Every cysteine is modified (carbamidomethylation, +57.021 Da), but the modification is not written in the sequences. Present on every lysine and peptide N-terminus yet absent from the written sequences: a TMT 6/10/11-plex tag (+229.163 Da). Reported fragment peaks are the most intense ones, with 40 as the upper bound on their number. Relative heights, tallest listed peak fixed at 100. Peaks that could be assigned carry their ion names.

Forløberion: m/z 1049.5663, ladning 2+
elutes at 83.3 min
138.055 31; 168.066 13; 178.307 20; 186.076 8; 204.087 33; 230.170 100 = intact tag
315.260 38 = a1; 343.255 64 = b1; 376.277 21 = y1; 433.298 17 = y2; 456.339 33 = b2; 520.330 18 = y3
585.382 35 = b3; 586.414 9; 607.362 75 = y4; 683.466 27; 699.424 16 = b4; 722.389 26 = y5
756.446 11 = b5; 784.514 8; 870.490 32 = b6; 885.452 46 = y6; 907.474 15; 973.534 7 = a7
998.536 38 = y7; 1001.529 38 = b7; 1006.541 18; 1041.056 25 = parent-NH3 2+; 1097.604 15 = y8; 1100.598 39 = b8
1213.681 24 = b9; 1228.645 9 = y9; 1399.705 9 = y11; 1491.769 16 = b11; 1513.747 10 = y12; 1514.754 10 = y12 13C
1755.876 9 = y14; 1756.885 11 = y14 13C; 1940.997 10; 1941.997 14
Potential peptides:
* ILENGNMVIYDSSGK - secure, 99%
Molecular formula: C86[13C]8H154N20[15N]2O29S | Theoretical neutral mass: 2097.1182 Da | Matched intensity: 79% | Backbone bonds with an ion: 14 of 14 | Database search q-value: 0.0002 | Protein: EP1-like glycoprotein 3 (At1g78850, Q9ZVA4) | Residues: 138-152 | Protein's organism: Arabidopsis thaliana | Residues whose order the peaks leave open: none

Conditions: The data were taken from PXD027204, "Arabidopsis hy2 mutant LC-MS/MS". The sample was sourced from Arabidopsis thaliana. Sample details: strain: Col-4; material: seedlings; genotype: wild type; medium: half-strength Murashige and Skoog, 1% sucrose, agar; fraction: 5. The sample was digested using trypsin. For these measurements the instrument was Orbitrap Fusion Lumos and fragmentation was done by HCD.